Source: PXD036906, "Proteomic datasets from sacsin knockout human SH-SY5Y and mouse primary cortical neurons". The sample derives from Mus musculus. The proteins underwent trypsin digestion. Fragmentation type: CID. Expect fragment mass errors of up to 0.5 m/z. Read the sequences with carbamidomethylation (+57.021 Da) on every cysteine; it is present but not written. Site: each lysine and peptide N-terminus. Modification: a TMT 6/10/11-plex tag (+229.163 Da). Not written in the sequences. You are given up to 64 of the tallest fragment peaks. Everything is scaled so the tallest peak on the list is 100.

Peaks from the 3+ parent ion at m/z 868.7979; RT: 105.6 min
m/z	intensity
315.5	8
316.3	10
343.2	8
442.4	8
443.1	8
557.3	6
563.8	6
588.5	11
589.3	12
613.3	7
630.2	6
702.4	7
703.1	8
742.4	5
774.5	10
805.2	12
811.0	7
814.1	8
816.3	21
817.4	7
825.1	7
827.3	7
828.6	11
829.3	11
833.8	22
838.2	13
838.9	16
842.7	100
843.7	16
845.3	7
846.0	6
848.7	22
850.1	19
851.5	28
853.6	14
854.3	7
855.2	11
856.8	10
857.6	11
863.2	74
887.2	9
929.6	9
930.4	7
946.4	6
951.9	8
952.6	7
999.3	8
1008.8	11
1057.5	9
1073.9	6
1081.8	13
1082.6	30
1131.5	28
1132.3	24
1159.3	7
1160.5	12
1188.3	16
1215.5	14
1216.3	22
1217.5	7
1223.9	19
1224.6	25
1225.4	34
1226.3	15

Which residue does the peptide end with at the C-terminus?
Arginine [R].

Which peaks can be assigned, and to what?
ion	m/z
b1	343.2
b2	442.4
b3	589.3
y5-NH3	613.3
y5	630.2
b4	702.4
y6-NH3	742.4
y13++	774.5
b5	816.3
b5 M+1	817.4
y14++	838.2
b13-H2O++	850.1
precursor-H2O+++	863.2
b6	929.6
b6 M+1	930.4
y16++	951.9
y17++	1008.8
y19++	1131.5
b19++	1215.5

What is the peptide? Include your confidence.
LVFLNLQGNSLCQEEGIRER
Est. probability: 0.99

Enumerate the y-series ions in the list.
y5, y13, y14, y16, y17 and y19.

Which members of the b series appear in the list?
b1, b2, b3, b4, b5, b6 and b19.

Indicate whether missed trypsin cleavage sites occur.
missed=1; after R18.